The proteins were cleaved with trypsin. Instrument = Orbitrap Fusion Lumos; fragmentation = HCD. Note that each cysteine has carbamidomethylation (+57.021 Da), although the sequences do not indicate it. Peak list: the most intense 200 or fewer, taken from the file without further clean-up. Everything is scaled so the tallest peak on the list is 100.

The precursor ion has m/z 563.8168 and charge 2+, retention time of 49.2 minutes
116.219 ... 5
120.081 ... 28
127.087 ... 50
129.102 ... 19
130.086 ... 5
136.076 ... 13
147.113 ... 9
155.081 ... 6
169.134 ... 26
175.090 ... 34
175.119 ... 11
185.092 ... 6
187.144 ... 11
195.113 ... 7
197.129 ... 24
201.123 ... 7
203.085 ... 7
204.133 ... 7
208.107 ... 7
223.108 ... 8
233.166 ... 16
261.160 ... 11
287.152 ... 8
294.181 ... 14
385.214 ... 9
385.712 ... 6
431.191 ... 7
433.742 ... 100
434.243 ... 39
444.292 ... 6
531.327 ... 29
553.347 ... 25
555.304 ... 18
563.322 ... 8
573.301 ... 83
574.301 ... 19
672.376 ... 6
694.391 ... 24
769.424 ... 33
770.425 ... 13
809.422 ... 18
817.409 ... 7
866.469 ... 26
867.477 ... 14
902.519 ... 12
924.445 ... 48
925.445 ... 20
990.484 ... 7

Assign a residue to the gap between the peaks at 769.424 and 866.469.
The peaks are 97.045 apart, matching proline (P) with residue mass 97.053.

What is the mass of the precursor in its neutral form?
Using (m/z − 1.00728) × 2, the mass is 1125.619 Da.

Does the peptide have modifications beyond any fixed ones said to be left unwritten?
No, there is none to report.

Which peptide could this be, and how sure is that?
LFPPVPSGQGK
How sure: 0.99
Lower-ranked matches: nothing close

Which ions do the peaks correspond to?
433.74 -> y(9)(2+); 573.30 -> y(6); 434.24 -> y(9)(2+)+i; 769.42 -> y(8); 120.08 -> immonium F; 169.13 -> int PV-CO; 866.47 -> y(9); 197.13 -> int PV; 574.30 -> y(6)+i; 129.10 -> y(1)-H2O; 555.30 -> precursor-NH3(2+); 233.17 -> a(2); 294.18 -> int PPV; 867.48 -> y(9)+i; 770.43 -> y(8)+i; 261.16 -> b(2); 147.11 -> y(1); 385.21 -> y(8)(2+); 287.15 -> y(6)(2+); 204.13 -> y(2); 195.11 -> int PP; 385.71 -> y(8)(2+)+i; 672.38 -> y(7); 185.09 -> int PS; 130.09 -> y(1)-NH3